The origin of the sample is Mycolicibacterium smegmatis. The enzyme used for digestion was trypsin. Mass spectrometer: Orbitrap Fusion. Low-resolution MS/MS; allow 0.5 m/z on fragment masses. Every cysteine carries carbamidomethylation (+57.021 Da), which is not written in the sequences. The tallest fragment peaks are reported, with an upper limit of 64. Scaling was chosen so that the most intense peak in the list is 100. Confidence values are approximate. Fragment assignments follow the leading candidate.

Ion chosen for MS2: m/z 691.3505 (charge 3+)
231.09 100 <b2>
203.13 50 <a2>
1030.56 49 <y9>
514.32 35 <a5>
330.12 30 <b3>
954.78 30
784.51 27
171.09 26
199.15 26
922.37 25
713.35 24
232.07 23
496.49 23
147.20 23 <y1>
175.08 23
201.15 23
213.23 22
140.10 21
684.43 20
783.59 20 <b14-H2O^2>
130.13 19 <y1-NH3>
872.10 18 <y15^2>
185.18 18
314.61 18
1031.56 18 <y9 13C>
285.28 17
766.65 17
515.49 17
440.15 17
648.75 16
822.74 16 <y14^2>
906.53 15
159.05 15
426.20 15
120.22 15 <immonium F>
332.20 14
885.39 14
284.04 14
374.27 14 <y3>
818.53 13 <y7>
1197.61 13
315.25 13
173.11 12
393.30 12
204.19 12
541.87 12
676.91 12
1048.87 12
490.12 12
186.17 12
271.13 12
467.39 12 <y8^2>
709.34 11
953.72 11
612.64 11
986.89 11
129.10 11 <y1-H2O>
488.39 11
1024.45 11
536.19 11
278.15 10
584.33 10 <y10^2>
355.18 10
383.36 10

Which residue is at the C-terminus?
Residue: lysine (K).

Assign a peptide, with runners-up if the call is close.
TEVVIDFTHPDVVMDNLK
Estimated probability: 99%
Close rivals: none in contention

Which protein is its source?
4-hydroxy-tetrahydrodipicolinate reductase (dapB, A0QVR3), residues 46 to 63.